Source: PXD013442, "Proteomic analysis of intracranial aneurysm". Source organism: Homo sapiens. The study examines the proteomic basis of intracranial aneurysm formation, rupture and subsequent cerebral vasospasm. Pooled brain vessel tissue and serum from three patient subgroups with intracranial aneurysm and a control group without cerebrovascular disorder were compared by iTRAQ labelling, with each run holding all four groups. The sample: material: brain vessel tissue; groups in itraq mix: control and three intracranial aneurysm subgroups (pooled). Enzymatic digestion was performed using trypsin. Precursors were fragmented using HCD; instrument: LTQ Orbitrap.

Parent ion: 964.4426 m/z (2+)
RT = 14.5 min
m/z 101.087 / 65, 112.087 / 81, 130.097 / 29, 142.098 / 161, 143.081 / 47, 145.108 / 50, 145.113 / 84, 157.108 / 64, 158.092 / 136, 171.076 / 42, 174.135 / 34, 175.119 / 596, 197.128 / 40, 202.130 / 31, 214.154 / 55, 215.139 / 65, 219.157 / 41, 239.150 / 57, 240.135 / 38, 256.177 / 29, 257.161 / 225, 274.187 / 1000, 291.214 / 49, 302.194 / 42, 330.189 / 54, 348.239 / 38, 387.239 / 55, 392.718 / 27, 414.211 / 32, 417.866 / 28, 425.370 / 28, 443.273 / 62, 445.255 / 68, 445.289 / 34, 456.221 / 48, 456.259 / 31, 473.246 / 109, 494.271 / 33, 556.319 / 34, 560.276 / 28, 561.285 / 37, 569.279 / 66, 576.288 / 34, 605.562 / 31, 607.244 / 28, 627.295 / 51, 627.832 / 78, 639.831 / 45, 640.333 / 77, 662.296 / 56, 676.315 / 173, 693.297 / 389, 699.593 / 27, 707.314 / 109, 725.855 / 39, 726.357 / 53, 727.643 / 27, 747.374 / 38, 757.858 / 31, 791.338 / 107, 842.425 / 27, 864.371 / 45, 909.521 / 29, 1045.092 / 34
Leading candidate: [iTRAQ4plex]-IEC[Propionamide]DDK[iTRAQ4plex]GDGSC[Carbamidomethyl]DVR (very likely, 90%)
Mods: an iTRAQ 4-plex tag on the N-terminus, propionamide on C3, an iTRAQ 4-plex tag on K6 and carbamidomethylation on C11 | Chemical formula: C70[13C]6H126N22[15N]2O30S2 | Calculated monoisotopic mass: 1926.8655 Da | Precursor mass error: +2.7 ppm | Bond coverage: 7 of 13 | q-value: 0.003 | Order not shown by the fragments: I1-E2, K6-D8, G9-D12
Annotated peaks: 175.119 -> y1 | 274.187 -> y2 | 693.297 -> y6 | 569.279 -> y9 2+ | 387.239 -> b2 | 561.285 -> b3 | 676.315 -> b4 | 791.338 -> b5 | 157.108 -> y1-H2O | 158.092 -> y1-NH3 | 256.177 -> y2-H2O | 257.161 -> y2-NH3 | 560.276 -> y9-H2O 2+ | 445.255 -> int. DK[iTRAQ4plex]G | 112.087 -> imm R-NH3 | 145.108 -> intact tag